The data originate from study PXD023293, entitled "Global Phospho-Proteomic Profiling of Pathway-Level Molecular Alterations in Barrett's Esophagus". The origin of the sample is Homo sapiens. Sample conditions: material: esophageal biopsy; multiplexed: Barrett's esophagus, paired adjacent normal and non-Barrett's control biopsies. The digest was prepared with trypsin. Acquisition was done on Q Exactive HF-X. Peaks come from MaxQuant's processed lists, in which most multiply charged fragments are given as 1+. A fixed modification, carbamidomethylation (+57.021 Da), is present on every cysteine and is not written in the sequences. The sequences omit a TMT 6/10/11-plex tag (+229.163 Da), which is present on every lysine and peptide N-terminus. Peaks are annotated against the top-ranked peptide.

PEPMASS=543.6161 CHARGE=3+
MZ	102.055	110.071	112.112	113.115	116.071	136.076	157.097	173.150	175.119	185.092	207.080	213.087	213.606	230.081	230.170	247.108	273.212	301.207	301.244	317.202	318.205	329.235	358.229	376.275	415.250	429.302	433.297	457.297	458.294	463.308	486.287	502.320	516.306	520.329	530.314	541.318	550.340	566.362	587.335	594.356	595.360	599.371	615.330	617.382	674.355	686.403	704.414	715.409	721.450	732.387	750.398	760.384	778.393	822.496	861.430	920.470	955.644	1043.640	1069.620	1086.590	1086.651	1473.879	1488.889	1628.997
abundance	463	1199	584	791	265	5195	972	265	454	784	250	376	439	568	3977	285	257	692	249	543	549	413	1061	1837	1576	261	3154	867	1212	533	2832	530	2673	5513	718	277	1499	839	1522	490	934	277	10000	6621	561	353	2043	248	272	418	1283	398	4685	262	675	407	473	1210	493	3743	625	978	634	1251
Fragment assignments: 615.33 b4; 617.38 y4; 520.33 y3; 136.08 immonium Y; 778.39 b5; 230.17 tag ion; 433.30 y2; 486.29 b3; 704.41 y5; 376.28 y1; 415.25 b2; 587.34 a4; 750.40 a5; 458.29 a3; 157.10 int SP-CO; 185.09 int SP; 301.21 b1; 861.43 b6-CH4SO; 502.32 y3-H2O; 102.06 immonium E; 760.38 b5-H2O; 686.40 y5-H2O; 599.37 y4-H2O; 273.21 a1
Top candidate: ANAEYM[+15.9949]SPSGK
How sure: firm, 99%
PTMs: oxidation on M6
Molecular formula: C64[13C]8H115N15[15N]2O23S
Calculated mass: 1627.8282 Da
Share of listed intensity explained: 66%
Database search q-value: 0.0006
Source protein: Metaxin-2 (MTX2, O75431)
Observed mass: 1627.826 Da
Residues the ladder does not order: none